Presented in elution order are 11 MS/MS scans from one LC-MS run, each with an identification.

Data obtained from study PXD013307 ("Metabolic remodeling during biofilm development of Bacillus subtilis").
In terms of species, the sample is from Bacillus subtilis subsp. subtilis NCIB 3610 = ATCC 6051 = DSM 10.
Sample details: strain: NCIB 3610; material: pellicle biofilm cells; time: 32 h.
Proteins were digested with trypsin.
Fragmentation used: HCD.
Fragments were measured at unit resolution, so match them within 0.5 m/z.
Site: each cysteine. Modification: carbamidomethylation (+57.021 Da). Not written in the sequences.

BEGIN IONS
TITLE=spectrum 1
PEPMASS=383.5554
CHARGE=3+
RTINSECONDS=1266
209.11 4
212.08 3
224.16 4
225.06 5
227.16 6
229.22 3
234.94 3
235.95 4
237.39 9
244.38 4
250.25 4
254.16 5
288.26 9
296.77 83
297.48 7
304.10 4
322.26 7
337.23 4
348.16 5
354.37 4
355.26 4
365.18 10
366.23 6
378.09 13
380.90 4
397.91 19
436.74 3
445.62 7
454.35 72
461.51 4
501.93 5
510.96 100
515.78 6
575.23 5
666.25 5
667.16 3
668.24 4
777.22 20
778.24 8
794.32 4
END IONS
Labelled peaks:
224.16 → b2-H2O
296.77 → y4++
322.26 → y2
337.23 → b3-H2O
354.37 → y5++
355.26 → b3
397.91 → y6++
454.35 → y7++
510.96 → y8++
777.22 → y6-NH3
778.24 → y6-NH3 13C
794.32 → y6
Candidate sequences:
1. KLISDNRFR | 99%
PTMs: none
Molecular formula: C50H85N17O14
Precursor neutral mass: 1147.644 Da

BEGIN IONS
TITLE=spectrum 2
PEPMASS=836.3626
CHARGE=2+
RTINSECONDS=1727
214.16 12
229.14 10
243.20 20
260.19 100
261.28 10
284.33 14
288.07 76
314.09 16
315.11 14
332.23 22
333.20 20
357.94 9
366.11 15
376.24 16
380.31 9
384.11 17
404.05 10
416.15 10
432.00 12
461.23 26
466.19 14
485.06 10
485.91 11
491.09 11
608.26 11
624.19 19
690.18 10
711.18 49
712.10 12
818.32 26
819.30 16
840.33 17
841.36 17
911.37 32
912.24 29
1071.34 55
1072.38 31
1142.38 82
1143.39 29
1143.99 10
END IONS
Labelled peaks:
229.14 → y2-NH3
260.19 → a2
288.07 → b2
384.11 → b3-H2O
404.05 → y4
461.23 → y5
624.19 → y6
711.18 → y7
712.10 → y7 13C
840.33 → y8
911.37 → y9
1071.34 → y10
1072.38 → y10 13C
1142.38 → y11
1143.39 → y11 13C
Candidate sequences:
1. TWNGAACAESYGASAR | 99%
PTMs: only the fixed ones
Molecular formula: C69H102N22O25S
Precursor neutral mass: 1670.711 Da

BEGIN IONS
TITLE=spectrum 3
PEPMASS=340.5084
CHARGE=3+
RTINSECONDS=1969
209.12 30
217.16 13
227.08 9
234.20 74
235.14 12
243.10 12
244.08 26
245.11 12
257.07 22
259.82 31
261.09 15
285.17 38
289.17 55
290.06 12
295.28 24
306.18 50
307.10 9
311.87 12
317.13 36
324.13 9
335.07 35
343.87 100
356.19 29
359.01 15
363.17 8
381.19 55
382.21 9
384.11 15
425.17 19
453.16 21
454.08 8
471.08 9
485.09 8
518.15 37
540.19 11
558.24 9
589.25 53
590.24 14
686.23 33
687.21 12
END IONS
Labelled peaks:
217.16 → y2-NH3
234.20 → y2
259.82 → y4++
295.28 → y5++
306.18 → a2
343.87 → y6++
363.17 → y3-H2O
381.19 → y3
382.21 → y3 13C
518.15 → y4
589.25 → y5
590.24 → y5 13C
686.23 → y6
687.21 → y6 13C
Candidate sequences:
1. WFPAHFSK | 99%
PTMs: none
Molecular formula: C52H66N12O10
Precursor neutral mass: 1018.503 Da

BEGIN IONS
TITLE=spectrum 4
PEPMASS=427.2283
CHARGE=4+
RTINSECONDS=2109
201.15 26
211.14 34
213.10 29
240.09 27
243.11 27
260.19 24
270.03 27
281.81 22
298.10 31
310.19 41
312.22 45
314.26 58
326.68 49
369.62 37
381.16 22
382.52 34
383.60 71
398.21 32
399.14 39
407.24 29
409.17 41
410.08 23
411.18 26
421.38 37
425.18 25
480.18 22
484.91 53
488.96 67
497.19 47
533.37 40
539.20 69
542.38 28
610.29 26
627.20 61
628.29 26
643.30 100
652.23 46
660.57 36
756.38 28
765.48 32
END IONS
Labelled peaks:
201.15 → b2
243.11 → y2-NH3 or y4++
260.19 → y2
407.24 → y7++
488.96 → y8++
533.37 → b9++
660.57 → y11++
756.38 → y6
Candidate sequences:
1. VTWDDLYGDRKPLK | 99%
PTMs: none
Molecular formula: C78H120N20O23
Precursor neutral mass: 1704.884 Da

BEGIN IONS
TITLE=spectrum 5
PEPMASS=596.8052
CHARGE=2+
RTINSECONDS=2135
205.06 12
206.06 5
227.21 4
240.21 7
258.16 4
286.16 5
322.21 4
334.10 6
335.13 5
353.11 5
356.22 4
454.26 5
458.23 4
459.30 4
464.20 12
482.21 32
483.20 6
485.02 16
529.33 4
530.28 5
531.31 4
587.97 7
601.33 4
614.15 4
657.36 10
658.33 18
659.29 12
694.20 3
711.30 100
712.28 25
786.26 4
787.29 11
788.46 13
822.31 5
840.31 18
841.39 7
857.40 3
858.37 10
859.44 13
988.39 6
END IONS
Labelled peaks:
322.21 → y2
353.11 → b3
356.22 → y5++
454.26 → a4
464.20 → b4-H2O
482.21 → b4
483.20 → b4 13C
485.02 → y7++ or y3
614.15 → y4
694.20 → y5-NH3
711.30 → y5
712.28 → y5 13C
822.31 → y6-H2O
840.31 → y6
841.39 → y6 13C
Candidate sequences:
1. (pyro)-QIKEPEYFR | 99%
PTMs: cyclisation to pyroglutamate on the N-terminus
Molecular formula: C56H81N13O16
Precursor neutral mass: 1191.596 Da

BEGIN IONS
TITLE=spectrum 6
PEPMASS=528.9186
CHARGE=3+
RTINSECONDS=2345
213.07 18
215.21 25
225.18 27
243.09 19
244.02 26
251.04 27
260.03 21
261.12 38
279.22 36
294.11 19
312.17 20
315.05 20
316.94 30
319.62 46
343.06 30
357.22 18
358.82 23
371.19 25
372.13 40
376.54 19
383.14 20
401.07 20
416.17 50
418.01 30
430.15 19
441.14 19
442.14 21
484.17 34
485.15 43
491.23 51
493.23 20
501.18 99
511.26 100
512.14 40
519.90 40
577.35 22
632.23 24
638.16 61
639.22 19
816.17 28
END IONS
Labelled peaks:
225.18 → b2
243.09 → y2-H2O or b4++
261.12 → y2
319.62 → y5++
372.13 → b3
376.54 → y6++
485.15 → b4
491.23 → y4
632.23 → b5
638.16 → y5
639.22 → y5 13C
Candidate sequences:
1. SHFLM(ox)DSLFTENK | 99%
PTMs: oxidation on M5
Molecular formula: C70H105N17O23S
Precursor neutral mass: 1583.734 Da

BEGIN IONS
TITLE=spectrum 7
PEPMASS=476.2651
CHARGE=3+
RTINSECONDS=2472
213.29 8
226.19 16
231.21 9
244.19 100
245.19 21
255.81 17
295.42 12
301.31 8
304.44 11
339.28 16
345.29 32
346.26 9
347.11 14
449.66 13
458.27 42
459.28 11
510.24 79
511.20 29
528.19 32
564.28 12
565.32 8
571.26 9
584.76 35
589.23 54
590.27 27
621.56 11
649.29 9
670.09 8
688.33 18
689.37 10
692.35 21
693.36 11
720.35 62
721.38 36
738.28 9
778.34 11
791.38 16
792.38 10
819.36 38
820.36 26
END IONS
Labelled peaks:
339.28 → y5++ or y8+++
458.27 → y7++
564.28 → y4
621.56 → y10++
649.29 → b6
778.34 → y6
Candidate sequences:
1. ANLNVHTIFLER | 90%
PTMs: none
Molecular formula: C64H103N19O18
Precursor neutral mass: 1425.773 Da

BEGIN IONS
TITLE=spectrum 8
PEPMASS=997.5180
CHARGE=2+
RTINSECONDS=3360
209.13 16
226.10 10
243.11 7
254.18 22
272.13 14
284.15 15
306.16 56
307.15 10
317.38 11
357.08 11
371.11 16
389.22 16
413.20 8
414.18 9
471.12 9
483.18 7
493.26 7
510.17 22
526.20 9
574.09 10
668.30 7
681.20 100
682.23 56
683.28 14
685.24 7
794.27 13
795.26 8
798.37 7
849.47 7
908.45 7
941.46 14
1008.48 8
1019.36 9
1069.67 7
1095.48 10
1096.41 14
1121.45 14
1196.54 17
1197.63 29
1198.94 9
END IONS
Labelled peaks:
254.18 → b3-H2O
272.13 → b3
306.16 → y2
414.18 → a5
668.30 → b7-NH3
681.20 → y5
682.23 → y5 13C
685.24 → b7
794.27 → y6
795.26 → y6 13C
798.37 → b8
941.46 → y17++
1008.48 → y8
1069.67 → b11-H2O
1095.48 → y9
1196.54 → y10
Candidate sequences:
1. ISALGDQLTSTLIPYDMR | 99%
PTMs: none
Molecular formula: C87H144N22O29S
Precursor neutral mass: 1993.021 Da

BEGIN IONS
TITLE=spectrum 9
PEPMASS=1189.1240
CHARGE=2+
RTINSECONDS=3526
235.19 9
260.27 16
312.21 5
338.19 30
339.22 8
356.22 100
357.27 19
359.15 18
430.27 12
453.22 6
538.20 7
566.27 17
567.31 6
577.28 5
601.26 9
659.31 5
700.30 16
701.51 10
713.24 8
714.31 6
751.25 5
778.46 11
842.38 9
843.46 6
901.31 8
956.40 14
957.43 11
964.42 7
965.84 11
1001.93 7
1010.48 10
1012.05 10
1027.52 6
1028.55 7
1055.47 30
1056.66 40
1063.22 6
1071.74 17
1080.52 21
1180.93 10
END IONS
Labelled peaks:
260.27 → y2
338.19 → b3-H2O
356.22 → b3
357.27 → b3 13C
359.15 → y3
430.27 → y4
453.22 → b4
538.20 → a5
566.27 → b5
567.31 → b5 13C
577.28 → y5
713.24 → b6
778.46 → y7
842.38 → b7
843.46 → b7 13C
956.40 → b8
964.42 → y9
1027.52 → a9
1055.47 → b9
1080.52 → y19++
Candidate sequences:
1. AFHPIFENVPFNSVNSFAVLK | 99%
PTMs: none
Molecular formula: C114H165N27O29
Precursor neutral mass: 2376.233 Da

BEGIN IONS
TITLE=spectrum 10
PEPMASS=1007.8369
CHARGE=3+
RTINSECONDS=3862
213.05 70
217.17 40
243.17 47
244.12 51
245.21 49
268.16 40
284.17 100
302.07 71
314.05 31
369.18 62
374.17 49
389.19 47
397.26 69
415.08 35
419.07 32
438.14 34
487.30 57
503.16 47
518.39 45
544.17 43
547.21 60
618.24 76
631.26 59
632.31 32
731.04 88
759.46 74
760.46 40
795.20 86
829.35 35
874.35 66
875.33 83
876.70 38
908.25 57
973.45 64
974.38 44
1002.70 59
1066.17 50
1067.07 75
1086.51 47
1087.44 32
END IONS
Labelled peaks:
302.07 → b3
389.19 → y3
415.08 → b4
544.17 → b5
631.26 → y5
632.31 → y5 13C
759.46 → y6
760.46 → y6 13C
795.20 → y13++
874.35 → y7
876.70 → y14++
973.45 → y8
974.38 → y8 13C
1066.17 → y17++
1086.51 → y9
1087.44 → y9 13C
Candidate sequences:
1. ETALEAFEHQNYPFEELVDKLELTR | 99%
PTMs: none
Molecular formula: C136H205N33O45
Precursor neutral mass: 3020.489 Da

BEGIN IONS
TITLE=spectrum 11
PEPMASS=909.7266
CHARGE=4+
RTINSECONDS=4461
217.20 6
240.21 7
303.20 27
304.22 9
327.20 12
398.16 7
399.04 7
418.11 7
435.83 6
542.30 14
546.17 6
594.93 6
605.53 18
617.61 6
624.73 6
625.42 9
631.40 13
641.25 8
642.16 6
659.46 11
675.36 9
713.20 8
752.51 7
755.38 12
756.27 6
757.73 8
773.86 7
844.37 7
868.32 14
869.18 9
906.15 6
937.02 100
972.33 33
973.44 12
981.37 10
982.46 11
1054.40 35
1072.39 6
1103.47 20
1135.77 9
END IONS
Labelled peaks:
303.20 → y2
418.11 → y3
542.30 → b6
546.17 → y4
605.53 → b13++
624.73 → y17+++
659.46 → y5
755.38 → b8
756.27 → b8 13C
868.32 → b9
869.18 → b9 13C
972.33 → y8 or y18++
981.37 → b10
1054.40 → y9-NH3
Candidate sequences:
1. KGGGEIVNLLGNGSAYYAPAASLTEMVEAILKDQR | 90%
PTMs: none
Molecular formula: C159H259N43O52S
Precursor neutral mass: 3634.877 Da